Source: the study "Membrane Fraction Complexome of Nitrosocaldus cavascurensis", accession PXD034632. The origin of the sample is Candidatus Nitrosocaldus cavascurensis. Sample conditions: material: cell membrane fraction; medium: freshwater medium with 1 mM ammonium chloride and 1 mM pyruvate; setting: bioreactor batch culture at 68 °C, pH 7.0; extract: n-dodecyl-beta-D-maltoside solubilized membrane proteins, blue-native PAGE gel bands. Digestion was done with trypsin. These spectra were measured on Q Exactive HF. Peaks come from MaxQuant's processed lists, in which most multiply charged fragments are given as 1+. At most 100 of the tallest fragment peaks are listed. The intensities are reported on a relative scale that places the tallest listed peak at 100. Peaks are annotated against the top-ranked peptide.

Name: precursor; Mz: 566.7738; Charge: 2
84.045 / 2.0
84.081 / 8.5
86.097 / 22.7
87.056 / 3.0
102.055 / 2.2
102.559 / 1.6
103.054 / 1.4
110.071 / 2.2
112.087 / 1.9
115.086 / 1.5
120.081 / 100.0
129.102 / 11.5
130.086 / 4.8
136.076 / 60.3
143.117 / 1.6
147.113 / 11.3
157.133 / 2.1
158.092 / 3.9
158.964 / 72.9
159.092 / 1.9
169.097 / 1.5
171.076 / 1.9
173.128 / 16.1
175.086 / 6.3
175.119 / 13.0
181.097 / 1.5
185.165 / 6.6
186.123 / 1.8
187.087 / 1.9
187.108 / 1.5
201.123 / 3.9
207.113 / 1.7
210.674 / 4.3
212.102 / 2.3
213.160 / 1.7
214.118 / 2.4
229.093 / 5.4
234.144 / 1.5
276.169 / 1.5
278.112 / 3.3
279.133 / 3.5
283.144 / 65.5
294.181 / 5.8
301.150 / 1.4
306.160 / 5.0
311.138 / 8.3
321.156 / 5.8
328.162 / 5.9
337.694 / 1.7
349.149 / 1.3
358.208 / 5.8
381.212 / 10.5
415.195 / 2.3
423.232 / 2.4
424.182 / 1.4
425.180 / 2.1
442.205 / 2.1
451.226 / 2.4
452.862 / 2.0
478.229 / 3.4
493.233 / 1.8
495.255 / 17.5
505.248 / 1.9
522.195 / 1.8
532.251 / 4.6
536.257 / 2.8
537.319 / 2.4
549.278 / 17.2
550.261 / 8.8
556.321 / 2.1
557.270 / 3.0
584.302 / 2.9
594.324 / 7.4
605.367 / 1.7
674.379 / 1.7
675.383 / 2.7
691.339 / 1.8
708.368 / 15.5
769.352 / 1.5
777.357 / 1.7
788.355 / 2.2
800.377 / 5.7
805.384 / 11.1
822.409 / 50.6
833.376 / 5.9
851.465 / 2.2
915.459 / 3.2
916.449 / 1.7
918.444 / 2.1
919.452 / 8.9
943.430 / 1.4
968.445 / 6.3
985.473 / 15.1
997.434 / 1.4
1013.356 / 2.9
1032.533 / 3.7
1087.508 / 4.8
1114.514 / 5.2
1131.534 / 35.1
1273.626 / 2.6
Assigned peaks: y1 +K = 147.113, y2 +F = 294.181, y3 +S = 381.212, y4 +N = 495.255, y5 +V = 594.324, y6 +N = 708.368, y7 +N = 822.409, y8 +Y = 985.473, b2 +FY = 311.138, b3 +N = 425.180, y1-18 = 129.102, y1-17 = 130.086, y2-18 = 276.169, y4-17 = 478.229, y6-17 = 691.339, y7-17 = 805.384, b4-17 = 522.195, a2 = 283.144, NV-28 internal = 186.123, NV internal = 214.118, NN internal = 229.093, YN internal = 278.112, VNS internal = 301.150, NNV internal = 328.162, NSF internal = 349.149, NVNS internal = 415.195, NNVN internal = 442.205, imm(K-17) = 84.081, imm(N) = 87.056, imm(F) = 120.081, imm(Y) = 136.076
Sequence: FYNNVNSFK - 99%
Modifications: none
Monoisotopic mass: 1131.5349 Da
Error: -1.6 ppm
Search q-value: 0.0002
Residues whose order the peaks leave open: none